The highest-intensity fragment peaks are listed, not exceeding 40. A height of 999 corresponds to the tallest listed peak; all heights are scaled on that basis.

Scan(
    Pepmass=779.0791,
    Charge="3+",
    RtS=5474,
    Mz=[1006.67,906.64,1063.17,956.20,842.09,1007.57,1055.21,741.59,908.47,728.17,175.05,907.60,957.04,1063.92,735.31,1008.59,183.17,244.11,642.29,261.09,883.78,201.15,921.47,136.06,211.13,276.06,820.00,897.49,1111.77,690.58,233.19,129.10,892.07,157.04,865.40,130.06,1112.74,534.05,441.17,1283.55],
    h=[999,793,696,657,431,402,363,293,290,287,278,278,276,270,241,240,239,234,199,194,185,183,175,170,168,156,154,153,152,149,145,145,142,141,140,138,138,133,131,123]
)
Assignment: LPLTVEEVASFGEGSRELFVR [0.90]
Mods: none
Chemical formula: C105H167N27O33
Theoretical neutral mass: 2334.2220 Da
Precursor error: -2.8 ppm
Share of listed intensity explained: 50%
Bond coverage: 7 of 20
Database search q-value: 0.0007
Taxon: Mus musculus
Measured neutral mass: 2334.215 Da
Residues whose order the peaks leave open: V5-E6, E7-V8, A9-V20
Labelled peaks: 157.04: y1-H2O, 175.05: y1, 183.17: a2, 211.13: b2, 728.17: y13++, 741.59: y20+++, 842.09: y15++, 897.49: y16-H2O++, 906.64: y7 or y16++, 956.20: y17++, 1006.67: y18++, 1063.17: y19++, 1111.77: y20++

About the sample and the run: The sample was sourced from Mus musculus. Proteolytic enzyme: trypsin. Instrument = Orbitrap Fusion; fragmentation = HCD. The fragment scans are low resolution (about ±0.5 m/z).